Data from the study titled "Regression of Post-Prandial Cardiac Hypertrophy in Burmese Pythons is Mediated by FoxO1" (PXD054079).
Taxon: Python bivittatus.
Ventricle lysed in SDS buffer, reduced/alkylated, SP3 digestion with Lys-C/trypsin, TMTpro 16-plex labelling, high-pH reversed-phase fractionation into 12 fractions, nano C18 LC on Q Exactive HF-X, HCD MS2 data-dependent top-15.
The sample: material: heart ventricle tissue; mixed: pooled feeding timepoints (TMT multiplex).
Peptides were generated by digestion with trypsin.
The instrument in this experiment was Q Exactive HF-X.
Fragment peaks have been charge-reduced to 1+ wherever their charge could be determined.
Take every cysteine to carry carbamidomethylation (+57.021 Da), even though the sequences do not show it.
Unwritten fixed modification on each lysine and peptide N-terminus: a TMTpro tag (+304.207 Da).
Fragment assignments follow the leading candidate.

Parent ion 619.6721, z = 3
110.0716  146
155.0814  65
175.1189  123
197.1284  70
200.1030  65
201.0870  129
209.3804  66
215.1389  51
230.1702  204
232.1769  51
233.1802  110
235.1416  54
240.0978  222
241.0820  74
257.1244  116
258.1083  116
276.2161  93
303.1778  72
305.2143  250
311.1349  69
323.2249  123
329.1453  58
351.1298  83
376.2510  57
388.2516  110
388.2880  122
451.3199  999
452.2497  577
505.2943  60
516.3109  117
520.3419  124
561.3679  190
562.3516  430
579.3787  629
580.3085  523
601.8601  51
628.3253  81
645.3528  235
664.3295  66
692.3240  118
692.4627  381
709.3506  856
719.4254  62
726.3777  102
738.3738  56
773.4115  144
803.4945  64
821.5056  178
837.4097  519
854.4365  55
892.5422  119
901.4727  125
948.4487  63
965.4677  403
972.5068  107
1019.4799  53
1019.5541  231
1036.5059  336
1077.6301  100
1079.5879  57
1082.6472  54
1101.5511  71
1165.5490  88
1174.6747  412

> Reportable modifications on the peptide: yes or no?
Yes, this peptide carries oxidation on M1.

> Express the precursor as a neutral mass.
Evaluating 3 × (m/z − 1.00728) gives 1855.994 Da.

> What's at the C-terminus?
K, that is, lysine.

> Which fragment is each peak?
200.1030: QA internal, 201.0870: AE internal, 240.0978: QE-H2O internal, 257.1244: QQ internal, 258.1083: QE internal, 305.2143: intact tag, 311.1349: QAE-H2O internal, 329.1453: QAE internal, 451.3199: y1, 452.2497: b1, 516.3109: b2-CH4SO, 561.3679: y2-H2O, 562.3516: y2-NH3, 579.3787: y2, 580.3085: b2, 645.3528: b3-CH4SO, 692.3240: b3-NH3, 692.4627: y3, 709.3506: b3, 773.4115: b4-CH4SO, 803.4945: y4-H2O, 821.5056: y4, 837.4097: b4, 892.5422: y5, 901.4727: b5-CH4SO, 948.4487: b5-NH3, 965.4677: b5, 972.5068: b6-CH4SO, 1019.4799: b6-NH3, 1036.5059: b6, 1101.5511: b7-CH4SO, 1165.5490: b7

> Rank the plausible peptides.
M(ox)QEQQAELQK
Confidence in the match: 0.99
Other contenders: n/a

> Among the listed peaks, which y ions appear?
y1, y2, y3, y4 and y5.

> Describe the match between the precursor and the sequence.
Theoretical m/z 619.6726; mass error -0.8 ppm.

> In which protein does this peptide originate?
Dynactin subunit 1 (DCTN1, A0A9F5JBJ0), residues 236 to 245.